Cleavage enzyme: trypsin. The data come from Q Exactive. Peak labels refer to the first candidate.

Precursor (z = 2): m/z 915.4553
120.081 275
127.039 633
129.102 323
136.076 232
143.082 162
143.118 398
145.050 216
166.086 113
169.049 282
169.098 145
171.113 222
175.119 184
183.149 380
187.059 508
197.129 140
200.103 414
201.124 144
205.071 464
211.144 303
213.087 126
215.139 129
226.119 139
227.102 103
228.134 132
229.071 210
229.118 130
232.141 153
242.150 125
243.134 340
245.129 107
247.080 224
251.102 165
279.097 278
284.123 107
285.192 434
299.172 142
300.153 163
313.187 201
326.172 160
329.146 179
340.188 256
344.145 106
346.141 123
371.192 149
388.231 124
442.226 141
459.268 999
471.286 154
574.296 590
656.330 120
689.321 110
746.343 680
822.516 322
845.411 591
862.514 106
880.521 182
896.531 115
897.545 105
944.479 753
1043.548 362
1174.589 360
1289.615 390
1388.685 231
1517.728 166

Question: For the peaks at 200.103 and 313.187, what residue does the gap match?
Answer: The step is 113.084; leucine or isoleucine (L/I) has residue mass 113.084 and matches it.

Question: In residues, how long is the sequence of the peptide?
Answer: 19 residues in total.

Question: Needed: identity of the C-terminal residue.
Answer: R = arginine.

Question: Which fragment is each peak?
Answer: {"y1 +R": 175.12, "y2 +G": 232.14, "y4 +GV": 388.23, "y5 +A": 459.27, "y6 +D": 574.30, "y7 +D": 689.32, "y8 +G": 746.34, "y9 +V": 845.41, "y10 +V": 944.48, "y11 +V": 1043.55, "y12 +M": 1174.59, "y13 +D": 1289.62, "y14 +V": 1388.69, "y15 +E": 1517.73, "b2 +AA": 143.08, "b3 +G": 200.10, "b4 +I": 313.19, "b5 +E": 442.23, "b7 +VD": 656.33, "a4": 285.19, "int GI-CO": 143.12, "int GI": 171.11, "int EV-CO": 201.12, "int IE-CO": 215.14, "int AGV": 228.13, "int EV": 229.12, "int AGI": 242.15, "int IE": 243.13, "int GIE": 300.15, "int EVD": 344.15, "int VDM": 346.14, "int AGIE": 371.19}

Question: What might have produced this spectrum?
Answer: AAGIEVDMVVVGDDAGVGR
Match confidence: 99%
Next best: -